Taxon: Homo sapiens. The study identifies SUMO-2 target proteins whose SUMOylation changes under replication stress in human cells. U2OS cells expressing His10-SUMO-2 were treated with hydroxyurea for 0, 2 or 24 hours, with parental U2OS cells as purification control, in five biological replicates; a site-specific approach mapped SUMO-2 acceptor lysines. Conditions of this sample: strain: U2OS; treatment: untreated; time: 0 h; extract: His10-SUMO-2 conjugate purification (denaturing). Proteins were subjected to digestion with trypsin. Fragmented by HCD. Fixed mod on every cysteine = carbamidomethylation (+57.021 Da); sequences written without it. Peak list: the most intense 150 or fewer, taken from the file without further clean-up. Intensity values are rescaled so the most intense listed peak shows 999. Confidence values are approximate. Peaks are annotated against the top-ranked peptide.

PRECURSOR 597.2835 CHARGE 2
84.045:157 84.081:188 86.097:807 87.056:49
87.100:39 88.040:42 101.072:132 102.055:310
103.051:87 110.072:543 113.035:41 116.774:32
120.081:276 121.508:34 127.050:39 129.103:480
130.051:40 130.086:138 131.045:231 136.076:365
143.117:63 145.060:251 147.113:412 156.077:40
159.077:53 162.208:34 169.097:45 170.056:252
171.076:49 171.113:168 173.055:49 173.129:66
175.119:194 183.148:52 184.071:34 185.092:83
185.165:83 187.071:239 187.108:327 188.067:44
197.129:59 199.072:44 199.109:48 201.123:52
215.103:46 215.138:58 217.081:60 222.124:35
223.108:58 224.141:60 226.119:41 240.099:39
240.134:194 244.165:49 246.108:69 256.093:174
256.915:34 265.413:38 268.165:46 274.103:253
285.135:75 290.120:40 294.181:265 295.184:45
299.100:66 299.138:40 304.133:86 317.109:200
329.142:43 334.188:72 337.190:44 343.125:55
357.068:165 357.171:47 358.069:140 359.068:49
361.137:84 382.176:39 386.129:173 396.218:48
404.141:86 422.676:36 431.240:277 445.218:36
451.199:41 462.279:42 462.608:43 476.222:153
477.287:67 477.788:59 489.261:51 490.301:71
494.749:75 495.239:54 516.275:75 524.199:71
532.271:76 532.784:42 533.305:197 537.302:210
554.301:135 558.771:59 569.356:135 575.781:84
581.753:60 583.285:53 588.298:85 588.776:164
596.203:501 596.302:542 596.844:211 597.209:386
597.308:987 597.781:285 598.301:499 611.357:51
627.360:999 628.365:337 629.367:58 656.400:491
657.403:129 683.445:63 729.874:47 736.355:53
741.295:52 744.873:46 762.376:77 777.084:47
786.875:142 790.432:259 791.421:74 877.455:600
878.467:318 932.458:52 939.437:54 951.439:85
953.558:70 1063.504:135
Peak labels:
- 84.05: E-H2O immonium
- 84.08: K-NH3 immonium
- 102.06: E immonium
- 103.05: a1
- 110.07: H immonium
- 120.08: F immonium
- 129.10: y1-H2O
- 130.09: y1-NH3
- 131.05: b1
- 136.08: Y immonium
- 147.11: y1
- 170.06: b2-H2O
- 188.07: b2
- 256.09: internal GES-H2O
- 274.10: internal GES
- 294.18: y2
- 295.18: y2 isotope
- 299.10: b3-H2O
- 317.11: b3
- 334.19: internal PVH
- 386.13: b4-H2O
- 404.14: b4
- 431.24: y3
- 494.75: y8-H2O++
- 495.24: y8-NH3++
- 532.27: y9++
- 588.78: prec-NH3++
- 627.36: y5
- 628.37: y5 isotope
- 629.37: y5 2nd isotope
- 790.43: y6
- 877.46: y7
Suggested sequence: (+43.01)-SGESYPVHFK, 99%
Modified residues: carbamylation on the N-terminus; Formula: C54H76N14O17; Precursor error: +1.0 ppm; Bonds covered: 8 of 9; Species: Homo sapiens; Order not shown by the fragments: P6-V7